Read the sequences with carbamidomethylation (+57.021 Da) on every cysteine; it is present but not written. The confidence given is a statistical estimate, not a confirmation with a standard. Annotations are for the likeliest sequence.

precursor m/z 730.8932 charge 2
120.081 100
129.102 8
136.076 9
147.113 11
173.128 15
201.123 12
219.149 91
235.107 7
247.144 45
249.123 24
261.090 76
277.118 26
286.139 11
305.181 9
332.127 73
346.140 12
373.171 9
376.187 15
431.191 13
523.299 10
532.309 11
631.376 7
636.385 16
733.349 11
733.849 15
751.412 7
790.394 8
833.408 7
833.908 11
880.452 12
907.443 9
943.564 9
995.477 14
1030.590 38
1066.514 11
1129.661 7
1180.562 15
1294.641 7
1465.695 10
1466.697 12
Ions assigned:
- y1, 147.113
- y3, 305.181
- y5, 532.309
- y6, 631.376
- y9, 943.564
- y10, 1030.590
- y11, 1129.661
- b2, 261.090
- b3, 332.127
- b4, 431.191
- y1-H2O, 129.102
- y2-NH3, 201.123
Likeliest peptide: (+42.01)-AM(+15.99)AVSAQLVNLSAK, 0.99
Monoisotopic mass: 1459.7705 Da
Precursor mass error: +0.9 ppm
Matched intensity: 34%
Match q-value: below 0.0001
Species: Ectocarpus siliculosus
Residues the ladder does not order: A1-M2, A6-L8, N10-L11, S12-A13
Probable second peptide in the scan: VFEFSLGDLNADEDLGYRK (3+, m/z 730.02): b2 247.144, b3 376.187, y4 523.299, y5 636.385, y6 751.412, y7 880.452, y8 995.477, y9 1066.514, y10 1180.562, y13 1465.695

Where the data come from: Taxonomy: Ectocarpus siliculosus. Conditions of this sample: strain: Ec32; material: histones from isolated nuclei; extract: acid-extracted histones, SDS-PAGE gel band, protease digest. Digestion was done with trypsin. How were the spectra acquired? On Q Exactive HF-X, using HCD.